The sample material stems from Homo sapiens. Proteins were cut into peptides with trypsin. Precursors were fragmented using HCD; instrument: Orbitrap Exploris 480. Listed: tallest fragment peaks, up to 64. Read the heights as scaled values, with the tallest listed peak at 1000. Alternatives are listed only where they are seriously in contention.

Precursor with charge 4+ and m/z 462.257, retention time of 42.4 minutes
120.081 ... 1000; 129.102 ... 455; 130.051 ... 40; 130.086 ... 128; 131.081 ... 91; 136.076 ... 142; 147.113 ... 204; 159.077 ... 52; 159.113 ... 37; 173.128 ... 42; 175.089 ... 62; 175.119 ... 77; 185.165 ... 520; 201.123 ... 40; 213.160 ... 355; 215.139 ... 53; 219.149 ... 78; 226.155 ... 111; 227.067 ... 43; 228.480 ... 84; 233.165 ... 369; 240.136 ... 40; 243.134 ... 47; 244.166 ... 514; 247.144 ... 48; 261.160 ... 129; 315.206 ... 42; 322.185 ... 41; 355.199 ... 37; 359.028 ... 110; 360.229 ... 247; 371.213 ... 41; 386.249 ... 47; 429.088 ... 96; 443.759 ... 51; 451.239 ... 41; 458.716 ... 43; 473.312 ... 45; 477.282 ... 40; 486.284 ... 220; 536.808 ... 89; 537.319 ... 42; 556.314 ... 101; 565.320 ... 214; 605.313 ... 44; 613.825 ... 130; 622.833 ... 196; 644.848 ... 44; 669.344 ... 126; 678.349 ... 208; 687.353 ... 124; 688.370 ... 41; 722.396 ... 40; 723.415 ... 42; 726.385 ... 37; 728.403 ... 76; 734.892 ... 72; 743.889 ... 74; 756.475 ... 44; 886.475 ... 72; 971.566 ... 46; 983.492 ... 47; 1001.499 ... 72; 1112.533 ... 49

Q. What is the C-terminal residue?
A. K, lysine.

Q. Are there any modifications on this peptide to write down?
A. No, none.

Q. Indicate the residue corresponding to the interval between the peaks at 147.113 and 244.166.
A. Difference 97.053, in line with proline (P) (residue mass 97.053).

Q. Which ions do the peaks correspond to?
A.
F immonium 120.081
y_1-H2O 129.102
y_1-NH3 130.086
int GT-CO 131.081
y_1 147.113
int GT 159.077
a_2 185.165
b_2 213.160
int LE-CO 215.139
int VF-CO 219.149
y_2-H2O 226.155
int FL-CO 233.165
int LE 243.134
y_2 244.166
int VF 247.144
int FL 261.160
y_3-H2O 355.199
b_3 360.229
b_4 473.312
y_8-H2O 2+ 477.282
y_8 2+ 486.284
y_9 2+ 536.808
y_10-H2O 2+ 556.314
y_10 2+ 565.320
y_11-H2O 2+ 613.825
y_11 2+ 622.833
y_12-H2O 2+ 678.349
y_12 2+ 687.353
b_13-H2O 2+ 728.403
y_13-H2O 2+ 734.892
y_13 2+ 743.889
y_6 756.475
y_8 971.566

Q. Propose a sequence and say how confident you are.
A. {"LVFLEDGTSQVRKEPK": "99%"}

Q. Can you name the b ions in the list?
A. b2, b3 and b4.

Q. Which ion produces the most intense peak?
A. The peak at m/z 120.081 is the ion F immonium, which here means the immonium ion of phenylalanine.

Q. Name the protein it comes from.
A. MAP7 domain-containing protein 3 (MAP7D3, Q8IWC1), residues 788 to 803.